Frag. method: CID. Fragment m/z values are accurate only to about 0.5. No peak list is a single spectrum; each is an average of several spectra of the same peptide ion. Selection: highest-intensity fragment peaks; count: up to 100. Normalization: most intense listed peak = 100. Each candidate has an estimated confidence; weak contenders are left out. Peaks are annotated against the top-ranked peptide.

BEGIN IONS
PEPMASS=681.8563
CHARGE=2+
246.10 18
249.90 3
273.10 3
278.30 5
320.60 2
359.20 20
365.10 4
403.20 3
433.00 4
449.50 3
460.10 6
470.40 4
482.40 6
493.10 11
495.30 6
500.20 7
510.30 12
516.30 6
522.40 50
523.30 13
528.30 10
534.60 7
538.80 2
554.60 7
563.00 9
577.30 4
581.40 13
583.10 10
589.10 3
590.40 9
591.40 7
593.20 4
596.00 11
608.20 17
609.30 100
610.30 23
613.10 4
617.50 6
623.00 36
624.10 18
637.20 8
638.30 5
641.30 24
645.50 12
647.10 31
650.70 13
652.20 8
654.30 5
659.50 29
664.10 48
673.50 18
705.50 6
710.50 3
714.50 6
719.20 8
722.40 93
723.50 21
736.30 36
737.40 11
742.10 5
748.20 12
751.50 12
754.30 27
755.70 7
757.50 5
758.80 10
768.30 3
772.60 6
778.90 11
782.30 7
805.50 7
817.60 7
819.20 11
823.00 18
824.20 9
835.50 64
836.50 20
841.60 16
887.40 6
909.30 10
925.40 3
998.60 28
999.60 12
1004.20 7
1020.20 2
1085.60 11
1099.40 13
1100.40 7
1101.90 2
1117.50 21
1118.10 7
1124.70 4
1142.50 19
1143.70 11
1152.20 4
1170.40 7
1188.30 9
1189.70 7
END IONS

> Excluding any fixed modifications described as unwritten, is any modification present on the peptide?
No reportable modification.

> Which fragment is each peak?
246.10 [y2]; 359.20 [y3]; 522.40 [y4]; 609.30 [y5]; 722.40 [y6]; 835.50 [y7]; 998.60 [y8]; 1085.60 [y9]; 1142.50 [y10]; 365.10 [b4]; 528.30 [b5]; 641.30 [b6]; 754.30 [b7]; 1117.50 [b10]; 736.30 [b7-H2O]; 500.20 [a5]; 523.30 [y4 M+1]; 610.30 [y5 M+1]; 723.50 [y6 M+1]; 737.40 [b7-H2O M+1]; 836.50 [y7 M+1]; 999.60 [y8 M+1]; 1143.70 [y10 M+1]

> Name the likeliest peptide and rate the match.
GYGSYLLSYLAR - 99%

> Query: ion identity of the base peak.
The signal at m/z 609.30 is annotated y5: the last 5 residues (SYLAR), charge 1+.

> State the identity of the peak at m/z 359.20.
The signal at m/z 359.20 corresponds to y3, namely the last 3 residues (LAR), charge 1+.